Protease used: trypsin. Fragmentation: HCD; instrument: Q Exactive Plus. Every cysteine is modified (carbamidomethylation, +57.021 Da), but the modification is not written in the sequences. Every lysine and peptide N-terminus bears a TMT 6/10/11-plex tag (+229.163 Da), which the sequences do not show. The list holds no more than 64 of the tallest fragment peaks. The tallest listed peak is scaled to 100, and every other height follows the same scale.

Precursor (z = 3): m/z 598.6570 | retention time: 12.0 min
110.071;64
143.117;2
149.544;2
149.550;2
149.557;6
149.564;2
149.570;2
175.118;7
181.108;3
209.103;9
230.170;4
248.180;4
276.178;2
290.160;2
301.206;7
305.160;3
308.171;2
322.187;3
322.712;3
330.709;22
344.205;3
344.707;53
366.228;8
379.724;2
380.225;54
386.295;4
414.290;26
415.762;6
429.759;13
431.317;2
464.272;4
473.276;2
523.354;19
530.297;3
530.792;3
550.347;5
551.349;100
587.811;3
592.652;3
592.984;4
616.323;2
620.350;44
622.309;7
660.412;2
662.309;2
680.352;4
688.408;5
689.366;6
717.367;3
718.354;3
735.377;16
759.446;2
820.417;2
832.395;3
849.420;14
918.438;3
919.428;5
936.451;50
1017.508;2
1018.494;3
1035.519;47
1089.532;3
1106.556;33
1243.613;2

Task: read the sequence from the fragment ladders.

The neutral mass of the precursor (m/z 598.6570, 3+) is 1792.949 Da.

y ions, from the C-terminus, starting at water plus a proton (19.018):
y1 175.118: +156.100 = R
y2 322.187: +147.069 = F
y? 620.350: +298.163 = an open gap
y? 735.377: +115.027 = tentatively D
y? 849.420: +114.043 = N
y? 936.451: +87.031 = S
y? 1035.519: +99.068 = V
y? 1106.556: +71.037 = A
y? 1243.613: +137.057 = H
Spacing between the final y ion and MH+: 550.34 = an open gap

The b series goes from the N-terminus, and its starting value is a proton (1.007):
b1 301.206: +300.199 = A with the terminal +229.16
b2 414.290: +113.084 = L/I
b3 551.349: +137.059 = H
b4 688.408: +137.059 = H
b5 759.446: +71.038 = A

Partial sequence: ALHHAVSN<115.027><298.163>FR. Mass does not tell L from I, so L stands for either.

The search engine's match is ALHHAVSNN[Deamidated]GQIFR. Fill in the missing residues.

- N[Deamidated]: calculated 115.027, observed 115.027
- GQI: calculated 298.164, observed 298.163
The peptide's calculated mass is 1792.954 Da.

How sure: 0.99
Assigned peaks: 175.118 -> y1 | 322.187 -> y2 | 620.350 -> y5 | 735.377 -> y6 | 849.420 -> y7 | 936.451 -> y8 | 1035.519 -> y9 | 1106.556 -> y10 | 1243.613 -> y11 | 622.309 -> y11^2 | 301.206 -> b1 | 414.290 -> b2 | 551.349 -> b3 | 276.178 -> b3^2 | 688.408 -> b4 | 344.707 -> b4^2 | 759.446 -> b5 | 380.225 -> b5^2 | 429.759 -> b6^2 | 473.276 -> b7^2 | 530.297 -> b8^2 | 587.811 -> b9^2 | 616.323 -> b10^2 | 680.352 -> b11^2 | 305.160 -> y2-NH3 | 718.354 -> y6-NH3 | 832.395 -> y7-NH3 | 918.438 -> y8-H2O | 919.428 -> y8-NH3 | 1017.508 -> y9-H2O | 1018.494 -> y9-NH3 | 1089.532 -> y10-NH3 | 464.272 -> b7-H2O^2 | 386.295 -> a2 | 523.354 -> a3 | 660.412 -> a4 | 592.652 -> precursor-H2O^3 | 592.984 -> precursor-NH3^3 | 181.108 -> internal HA-CO | 209.103 -> internal HA | 308.171 -> internal HAV | 110.071 -> imm H | 230.170 -> tag ion